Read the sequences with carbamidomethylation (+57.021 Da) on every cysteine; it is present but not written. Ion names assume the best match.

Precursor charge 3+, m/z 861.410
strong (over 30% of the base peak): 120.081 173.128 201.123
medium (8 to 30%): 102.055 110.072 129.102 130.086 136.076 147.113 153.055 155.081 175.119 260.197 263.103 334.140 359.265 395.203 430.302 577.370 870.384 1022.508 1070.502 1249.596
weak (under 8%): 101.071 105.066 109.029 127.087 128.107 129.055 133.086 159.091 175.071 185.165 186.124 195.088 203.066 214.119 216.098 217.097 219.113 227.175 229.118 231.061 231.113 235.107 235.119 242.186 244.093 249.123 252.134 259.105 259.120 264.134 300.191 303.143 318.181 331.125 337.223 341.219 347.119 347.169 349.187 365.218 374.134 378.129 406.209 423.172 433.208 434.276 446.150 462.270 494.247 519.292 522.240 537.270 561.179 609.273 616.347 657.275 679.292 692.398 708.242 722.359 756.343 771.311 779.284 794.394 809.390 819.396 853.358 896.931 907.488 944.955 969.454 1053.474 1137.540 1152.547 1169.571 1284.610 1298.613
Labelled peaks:
y1: 147.113
y2: 260.197
y3: 359.265
y4: 430.302
y5: 577.370
y6: 692.398
y8: 907.488
y9: 1022.508
y10: 1137.540
y11: 1284.610
b2: 201.123
b3: 300.191
b7: 722.359
b8: 809.390
b10: 1070.502
b11: 1169.571
b12: 1298.613
y1-H2O: 129.102
y1-NH3: 130.086
y2-H2O: 242.186
b10-NH3: 1053.474
b11-NH3: 1152.547
a2: 173.128
DS-CO internal: 175.071
VN-CO internal: 186.124
GH internal: 195.088
DS internal: 203.066
VN internal: 214.119
SQ internal: 216.098
SF-H2O internal: 217.097
FA internal: 219.113
VE internal: 229.118
DD internal: 231.061
SF internal: 235.107
QD internal: 244.093
FD internal: 263.103
FAV internal: 318.181
DSQ internal: 331.125
DFA internal: 334.140
FDD internal: 378.129
NNGH internal: 423.172
DFAV internal: 433.208
DDSQ internal: 446.150
immonium Q: 101.071
immonium E: 102.055
immonium H: 110.072
immonium F: 120.081
Peptide call: SIVNNGHSFNVEFDDSQDFAVLK (0.99)
Mods: none
Molecular formula: C114H168N30O39
Bonds covered: 16 of 22
Observed mass: 2581.208 Da
Residues the ladder does not order: S1-I2, N4-H7, F9-N10, S16-Q17

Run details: The sample is from Rattus norvegicus. The proteins had been digested by trypsin.